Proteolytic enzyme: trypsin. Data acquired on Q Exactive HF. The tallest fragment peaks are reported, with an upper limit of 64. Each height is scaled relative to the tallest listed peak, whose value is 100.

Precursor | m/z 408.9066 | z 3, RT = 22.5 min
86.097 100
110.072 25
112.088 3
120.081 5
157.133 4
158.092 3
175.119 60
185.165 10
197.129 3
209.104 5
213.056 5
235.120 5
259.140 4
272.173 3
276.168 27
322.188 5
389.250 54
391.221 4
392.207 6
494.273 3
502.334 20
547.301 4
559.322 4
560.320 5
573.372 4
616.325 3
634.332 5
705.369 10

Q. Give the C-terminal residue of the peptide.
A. Arginine, symbol R.

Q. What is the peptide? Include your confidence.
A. IAHATASALLTR
Estimated confidence: 0.99
Other contenders: none in contention

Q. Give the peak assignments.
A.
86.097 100 imm(L/I)
110.072 25 imm(H)
112.088 3 imm(R-NH3)
120.081 5 ?
157.133 4 a2
158.092 3 y1-NH3
175.119 60 y1
185.165 10 ?
197.129 3 ?
209.104 5 internal AH
213.056 5 ?
235.120 5 ?
259.140 4 y2-NH3
272.173 3 ?
276.168 27 y2
322.188 5 b3
389.250 54 y3
391.221 4 ?
392.207 6 ?
494.273 3 b5
502.334 20 y4
547.301 4 b6-H2O
559.322 4 ?
560.320 5 ?
573.372 4 y5
616.325 3 ?
634.332 5 b7-H2O
705.369 10 b8-H2O

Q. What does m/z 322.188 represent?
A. m/z 322.188 is b3: the first 3 residues (IAH), charge 1+.

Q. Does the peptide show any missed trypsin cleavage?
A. No missed cleavages.